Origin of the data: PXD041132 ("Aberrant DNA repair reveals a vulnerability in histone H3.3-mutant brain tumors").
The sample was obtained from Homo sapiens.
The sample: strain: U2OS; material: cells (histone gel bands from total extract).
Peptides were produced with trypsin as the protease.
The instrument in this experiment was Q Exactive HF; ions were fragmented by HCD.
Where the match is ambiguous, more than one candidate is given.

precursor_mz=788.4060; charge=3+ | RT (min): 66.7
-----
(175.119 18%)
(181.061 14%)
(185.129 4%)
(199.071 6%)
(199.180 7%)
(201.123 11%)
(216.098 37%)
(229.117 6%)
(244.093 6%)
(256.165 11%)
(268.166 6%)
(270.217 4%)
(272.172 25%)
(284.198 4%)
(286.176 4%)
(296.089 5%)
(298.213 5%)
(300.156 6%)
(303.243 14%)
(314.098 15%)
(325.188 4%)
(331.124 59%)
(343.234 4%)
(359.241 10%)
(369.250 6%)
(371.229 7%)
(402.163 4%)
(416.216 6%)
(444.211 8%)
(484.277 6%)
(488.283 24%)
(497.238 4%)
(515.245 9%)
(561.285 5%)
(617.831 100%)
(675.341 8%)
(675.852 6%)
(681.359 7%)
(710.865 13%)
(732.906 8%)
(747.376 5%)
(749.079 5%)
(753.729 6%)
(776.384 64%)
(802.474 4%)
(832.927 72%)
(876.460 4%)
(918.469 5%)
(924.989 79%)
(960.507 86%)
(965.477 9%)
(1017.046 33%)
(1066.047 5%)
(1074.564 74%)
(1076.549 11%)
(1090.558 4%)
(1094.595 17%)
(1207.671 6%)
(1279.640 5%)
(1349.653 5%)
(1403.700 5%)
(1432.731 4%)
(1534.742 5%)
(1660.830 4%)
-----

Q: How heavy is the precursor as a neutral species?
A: From (m/z − 1.00728) × 3 we get 2362.196 Da.

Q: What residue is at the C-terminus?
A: Arginine, symbol R.

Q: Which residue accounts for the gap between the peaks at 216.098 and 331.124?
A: The observed gap, 115.026, agrees with the residue mass of aspartate (D), 115.027.

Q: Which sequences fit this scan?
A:
#1 SQDLAK(prop)IMADIRAQYDELAR (prob. 0.90)

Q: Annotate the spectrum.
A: 175.119 [y1]; 185.129 [LA internal]; 199.071 [b2-NH3]; 201.123 [DL-CO internal]; 216.098 [b2]; 229.117 [DL internal]; 244.093 [QD internal]; 256.165 [AK(prop) internal]; 270.217 [K(prop)I-CO internal]; 298.213 [K(prop)I internal]; 300.156 [DLA internal]; 314.098 [b3-NH3]; 331.124 [b3]; 359.241 [y3]; 369.250 [LAK(prop) internal]; 416.216 [a4]; 444.211 [b4]; 484.277 [DLAK(prop) internal]; 488.283 [y4]; 497.238 [b5-H2O]; 515.245 [b5]; 561.285 [y9^2]; 617.831 [y10^2]; 675.341 [y11^2]; 681.359 [b6-H2O]; 710.865 [y12^2]; 776.384 [y13^2]; 832.927 [y14^2]; 924.989 [y15^2]; 960.507 [y16^2]; 965.477 [y8]; 1017.046 [y17^2]; 1066.047 [y18-NH3^2]; 1074.564 [y18^2]; 1403.700 [y12-NH3]; 1534.742 [y13-NH3]

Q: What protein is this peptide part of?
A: Keratin, type I cytoskeletal 18 (KRT18, P05783), residues 242 to 261.

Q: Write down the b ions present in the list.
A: b2, b3, b4 and b5.